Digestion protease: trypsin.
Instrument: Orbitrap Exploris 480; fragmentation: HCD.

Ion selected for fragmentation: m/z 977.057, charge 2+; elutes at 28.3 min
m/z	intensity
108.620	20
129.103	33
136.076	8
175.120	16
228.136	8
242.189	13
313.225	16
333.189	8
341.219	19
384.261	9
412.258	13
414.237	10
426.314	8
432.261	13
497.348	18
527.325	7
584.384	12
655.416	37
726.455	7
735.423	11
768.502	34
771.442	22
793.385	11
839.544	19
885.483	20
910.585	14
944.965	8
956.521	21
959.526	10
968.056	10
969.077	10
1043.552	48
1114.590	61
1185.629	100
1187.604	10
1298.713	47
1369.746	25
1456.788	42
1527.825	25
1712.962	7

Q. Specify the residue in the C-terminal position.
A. That is arginine (R).

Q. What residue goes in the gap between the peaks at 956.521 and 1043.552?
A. Observed difference: 87.031. Matching residue: serine (S). Residue mass: 87.032.

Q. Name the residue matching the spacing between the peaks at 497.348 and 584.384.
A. Here the gap is 87.036, a match for serine (S) with its residue mass of 87.032.

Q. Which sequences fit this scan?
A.
1. LKALASAIAASANPEIVSAR, probability 0.90

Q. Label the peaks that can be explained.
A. 175.120 = y1+, 333.189 = y3+, 432.261 = y4+, 771.442 = y7+, 885.483 = y8+, 956.521 = y9+, 1043.552 = y10+, 1114.590 = y11+, 1185.629 = y12+, 1298.713 = y13+, 1369.746 = y14+, 1456.788 = y15+, 1527.825 = y16+, 242.189 = b2+, 313.225 = b3+, 426.314 = b4+, 497.348 = b5+, 584.384 = b6+, 655.416 = b7+, 768.502 = b8+, 839.544 = b9+, 910.585 = b10+, 527.325 = y5-H2O+, 968.056 = precursor-H2O++, 384.261 = internal KALA

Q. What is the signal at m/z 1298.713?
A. The signal at m/z 1298.713 corresponds to y13+, namely the last 13 residues (IAASANPEIVSAR), charge 1+.

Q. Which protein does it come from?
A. Large ribosomal subunit protein uL4 (rpl4, P60846, Methanococcus maripaludis), residues 109 to 128.

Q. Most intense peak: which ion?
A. Ion y12+ is the peak at m/z 1185.629: the last 12 residues (AASANPEIVSAR), charge 1+.